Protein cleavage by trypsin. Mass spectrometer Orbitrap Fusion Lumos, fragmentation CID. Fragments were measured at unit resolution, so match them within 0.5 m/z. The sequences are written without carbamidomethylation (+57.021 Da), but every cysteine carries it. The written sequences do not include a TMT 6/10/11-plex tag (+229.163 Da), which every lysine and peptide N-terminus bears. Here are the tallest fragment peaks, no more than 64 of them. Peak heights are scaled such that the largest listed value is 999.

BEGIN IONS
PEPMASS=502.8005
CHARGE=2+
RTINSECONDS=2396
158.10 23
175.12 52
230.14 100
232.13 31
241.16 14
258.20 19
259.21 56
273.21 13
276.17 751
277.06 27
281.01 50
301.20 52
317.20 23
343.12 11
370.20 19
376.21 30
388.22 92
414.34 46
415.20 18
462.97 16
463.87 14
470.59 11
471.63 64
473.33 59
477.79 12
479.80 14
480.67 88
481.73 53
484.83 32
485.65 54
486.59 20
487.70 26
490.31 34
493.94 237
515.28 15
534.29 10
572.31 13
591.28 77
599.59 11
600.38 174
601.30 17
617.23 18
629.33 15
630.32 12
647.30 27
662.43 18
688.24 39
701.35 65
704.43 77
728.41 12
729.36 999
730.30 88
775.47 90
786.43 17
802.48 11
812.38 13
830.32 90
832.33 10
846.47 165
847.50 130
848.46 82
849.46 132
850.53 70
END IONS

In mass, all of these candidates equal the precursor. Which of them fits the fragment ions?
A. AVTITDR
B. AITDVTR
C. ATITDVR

B, namely AITDVTR. Series b and y, matched ions: 4 for A, 11 for B and 6 for C.

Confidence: 0.95
Ions assigned:
* 729.36 = b5
* 276.17 = y2
* 493.94 = prec-18^2
* 730.30 = b5 isotope
* 591.28 = y5
* 704.43 = y6
* 473.33 = y4-17
* 259.21 = y2-17
* 301.20 = b1
* 175.12 = y1
* 414.34 = b2
* 490.31 = y4
* 158.10 = y1-17
* 415.20 = b2 isotope